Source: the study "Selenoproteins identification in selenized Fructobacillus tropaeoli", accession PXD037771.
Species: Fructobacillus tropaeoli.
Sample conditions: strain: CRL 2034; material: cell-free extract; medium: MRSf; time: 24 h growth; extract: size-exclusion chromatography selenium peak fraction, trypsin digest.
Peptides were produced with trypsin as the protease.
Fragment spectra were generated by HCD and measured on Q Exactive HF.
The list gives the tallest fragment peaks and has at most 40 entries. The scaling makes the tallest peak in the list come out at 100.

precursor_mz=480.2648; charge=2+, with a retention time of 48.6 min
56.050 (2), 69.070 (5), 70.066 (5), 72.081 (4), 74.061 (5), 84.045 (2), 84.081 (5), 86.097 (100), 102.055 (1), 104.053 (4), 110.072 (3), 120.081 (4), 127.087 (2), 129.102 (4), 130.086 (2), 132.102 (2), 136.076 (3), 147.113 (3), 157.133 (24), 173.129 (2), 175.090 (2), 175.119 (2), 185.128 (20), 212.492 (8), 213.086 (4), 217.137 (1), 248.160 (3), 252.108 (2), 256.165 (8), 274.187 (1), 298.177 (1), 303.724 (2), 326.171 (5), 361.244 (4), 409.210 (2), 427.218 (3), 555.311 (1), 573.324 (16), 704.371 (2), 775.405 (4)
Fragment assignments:
86.097: imm. L/I
157.133: a2
185.128: b2
573.324: y5
256.165: b3
326.171: internal-PDL
70.066: imm. P
74.061: imm. T
84.081: imm. K-NH3
104.053: imm. M
361.244: y3
213.086: internal-PD
129.102: y1-H2O
775.405: y7
248.160: y2
147.113: y1
427.218: internal-PDLT
704.371: y6
130.086: y1-NH3
555.311: y5-H2O
Candidate: IAAMPDLTK
Assignment confidence: 0.99
Mods: none | Theoretical neutral mass: 958.5158 Da | Matched intensity: 81% | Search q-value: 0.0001 | Order taken from the database: I1-A2, P5-D6